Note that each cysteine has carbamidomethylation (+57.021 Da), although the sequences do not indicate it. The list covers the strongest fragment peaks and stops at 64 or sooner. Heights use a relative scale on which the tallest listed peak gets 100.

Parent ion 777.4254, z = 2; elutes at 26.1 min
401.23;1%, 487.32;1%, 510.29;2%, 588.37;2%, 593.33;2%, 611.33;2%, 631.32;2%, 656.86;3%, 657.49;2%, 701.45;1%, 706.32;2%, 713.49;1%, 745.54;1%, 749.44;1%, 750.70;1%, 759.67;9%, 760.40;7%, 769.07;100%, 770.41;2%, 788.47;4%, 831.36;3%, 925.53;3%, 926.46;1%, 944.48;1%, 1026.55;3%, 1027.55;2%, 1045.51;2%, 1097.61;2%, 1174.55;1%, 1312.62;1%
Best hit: QLSQATHSLTLQAR
Conf.: 99%
Chemical formula: C65H112N22O22 | Theoretical neutral mass: 1552.8322 Da | Matched intensity: 15% | Residues the ladder does not order: Q1-L2, S3-A5, L11-R14
Fragment annotation:
401.23;1% [unknown], 487.32;1% [y4], 510.29;2% [b5-H2O], 588.37;2% [y5], 593.33;2% [unknown], 611.33;2% [b6-H2O], 631.32;2% [unknown], 656.86;3% [y12²⁺], 657.49;2% [unknown], 701.45;1% [y6], 706.32;2% [unknown], 713.49;1% [unknown], 745.54;1% [unknown], 749.44;1% [unknown], 750.70;1% [unknown], 759.67;9% [unknown], 760.40;7% [unknown], 769.07;100% [unknown], 770.41;2% [unknown], 788.47;4% [y7], 831.36;3% [unknown], 925.53;3% [y8], 926.46;1% [y8 M+1], 944.48;1% [unknown], 1026.55;3% [y9], 1027.55;2% [y9 M+1], 1045.51;2% [unknown], 1097.61;2% [unknown], 1174.55;1% [unknown], 1312.62;1% [unknown]

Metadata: Conditions of this sample: run type: standard; material: synthetic tryptic peptide pool. Instrument used: Orbitrap Fusion ETD. Fragmentation used: CID. Expect fragment mass errors of up to 0.5 m/z. No biological sample was used; the peptides were synthesised.